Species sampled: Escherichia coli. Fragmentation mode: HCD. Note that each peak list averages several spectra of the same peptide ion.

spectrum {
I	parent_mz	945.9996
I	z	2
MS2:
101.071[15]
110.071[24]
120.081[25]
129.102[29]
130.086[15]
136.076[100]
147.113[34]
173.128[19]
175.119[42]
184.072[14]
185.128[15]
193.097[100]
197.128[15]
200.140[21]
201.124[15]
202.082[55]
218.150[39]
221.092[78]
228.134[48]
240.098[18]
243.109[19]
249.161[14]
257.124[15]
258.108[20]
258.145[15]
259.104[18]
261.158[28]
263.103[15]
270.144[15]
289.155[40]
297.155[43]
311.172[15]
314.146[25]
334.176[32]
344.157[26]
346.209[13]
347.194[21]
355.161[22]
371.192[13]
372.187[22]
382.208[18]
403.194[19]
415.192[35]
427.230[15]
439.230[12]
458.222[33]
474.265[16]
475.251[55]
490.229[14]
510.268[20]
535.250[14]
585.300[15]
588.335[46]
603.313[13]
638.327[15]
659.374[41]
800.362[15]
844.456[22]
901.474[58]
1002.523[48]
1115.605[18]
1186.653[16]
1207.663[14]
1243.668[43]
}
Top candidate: GYINSLGALTGGQALQQ(deam)AK
Assignment confidence: good, 85%
Lower-ranked matches: GYINSLGALTGGQALQ(deam)QAK (speculative, 15%)
The peaks do not settle the modification site.
Modified residues: deamidation on Q17; Monoisotopic mass: 1889.9847 Da; Intensity explained: 67%; Source protein: Isocitrate lyase (aceA, P0A9G6); Location: 64-82; Residues the ladder does not order: G1-Y2, N4-S5, G12-Q13
Fragment annotation (first sequence): [(147.113, "y1"), (218.150, "y2"), (347.194, "y3"), (475.251, "y4"), (588.335, "y5"), (659.374, "y6"), (844.456, "y8"), (901.474, "y9"), (1002.523, "y10"), (1115.605, "y11"), (1186.653, "y12"), (1243.668, "y13"), (221.092, "b2"), (334.176, "b3"), (535.250, "b5"), (129.102, "y1-H2O"), (130.086, "y1-NH3"), (200.140, "y2-H2O"), (201.124, "y2-NH3"), (458.222, "y4-NH3"), (193.097, "a2"), (184.072, "NS-H2O internal"), (185.128, "AL internal"), (202.082, "NS internal"), (228.134, "IN internal"), (243.109, "GGQ internal"), (257.124, "GQA internal"), (258.108, "QQ(deam) internal"), (258.145, "SLG internal"), (314.146, "GGQA internal"), (344.157, "TGGQ internal"), (371.192, "LQQ(deam) internal"), (372.187, "NSLG internal"), (101.071, "imm. Q"), (136.076, "imm. Y")]